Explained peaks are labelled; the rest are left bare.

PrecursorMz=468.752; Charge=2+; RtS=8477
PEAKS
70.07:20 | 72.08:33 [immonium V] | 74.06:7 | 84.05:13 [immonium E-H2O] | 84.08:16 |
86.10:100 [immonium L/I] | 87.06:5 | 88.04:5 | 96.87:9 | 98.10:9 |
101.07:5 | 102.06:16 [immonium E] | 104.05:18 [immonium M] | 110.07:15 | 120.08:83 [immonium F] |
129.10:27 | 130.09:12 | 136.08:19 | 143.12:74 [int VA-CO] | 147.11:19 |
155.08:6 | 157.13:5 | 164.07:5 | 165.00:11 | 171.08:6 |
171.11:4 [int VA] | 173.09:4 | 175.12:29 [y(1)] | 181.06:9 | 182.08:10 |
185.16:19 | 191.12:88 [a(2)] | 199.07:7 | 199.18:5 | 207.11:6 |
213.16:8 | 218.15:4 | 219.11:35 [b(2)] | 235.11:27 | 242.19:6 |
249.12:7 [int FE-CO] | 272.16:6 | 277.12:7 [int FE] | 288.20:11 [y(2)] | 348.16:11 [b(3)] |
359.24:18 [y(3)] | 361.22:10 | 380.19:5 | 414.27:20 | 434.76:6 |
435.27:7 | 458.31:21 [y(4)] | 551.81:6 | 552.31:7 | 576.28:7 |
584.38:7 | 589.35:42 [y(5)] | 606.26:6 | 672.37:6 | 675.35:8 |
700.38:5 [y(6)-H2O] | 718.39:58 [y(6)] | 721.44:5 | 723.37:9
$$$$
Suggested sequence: AFEMVALR
How sure: almost certain
Chemical formula: C42H69N11O11S
Theoretical neutral mass: 935.4899 Da
Matched intensity: 62%
Bonds covered: 6 of 7
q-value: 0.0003
Observed mass: 935.489 Da

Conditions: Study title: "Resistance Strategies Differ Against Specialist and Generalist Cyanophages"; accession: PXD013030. Digested with trypsin. The measurements used Q Exactive as the mass spectrometer and HCD for fragmentation.